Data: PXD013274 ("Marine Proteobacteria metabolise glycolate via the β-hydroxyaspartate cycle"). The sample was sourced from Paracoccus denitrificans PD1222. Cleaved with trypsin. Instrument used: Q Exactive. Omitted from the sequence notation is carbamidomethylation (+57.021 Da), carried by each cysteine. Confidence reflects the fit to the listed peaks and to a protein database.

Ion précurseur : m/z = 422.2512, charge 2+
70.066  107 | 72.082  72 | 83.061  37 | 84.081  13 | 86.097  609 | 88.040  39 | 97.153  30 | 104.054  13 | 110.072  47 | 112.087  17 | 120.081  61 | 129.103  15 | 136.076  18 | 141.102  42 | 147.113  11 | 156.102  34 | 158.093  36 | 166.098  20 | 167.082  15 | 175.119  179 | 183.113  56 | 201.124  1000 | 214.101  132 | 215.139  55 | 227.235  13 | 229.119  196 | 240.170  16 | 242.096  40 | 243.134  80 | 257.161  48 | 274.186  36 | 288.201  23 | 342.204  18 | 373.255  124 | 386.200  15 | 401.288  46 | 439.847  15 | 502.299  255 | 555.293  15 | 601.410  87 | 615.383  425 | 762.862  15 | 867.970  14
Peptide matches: {"DILEVVR": "very high, 99%"}
Mods: none
Formula: C37H66N10O12
Calculated monoisotopic mass: 842.4862 Da
Explained intensity: 77%
Bonds covered: 5 of 6
Source protein: Cell division topological specificity factor (minE, A1BB78)
Location: 45-51
Measured neutral mass: 842.488 Da
Stretches of unproven order: D1-I2
Peaks accounted for: 201.124: a_2 | 86.097: Imm-L/I | 615.383: y_5 | 502.299: y_4 | 229.119: b_2 | 175.119: y_1 | 373.255: y_3 | 243.134: LE internal | 72.082: Imm-V | 215.139: LE-CO internal | 257.161: y_2-NH3 | 88.040: a_1 | 274.186: y_2 | 158.093: y_1-NH3 | 342.204: b_3 | 112.087: Imm-R-NH3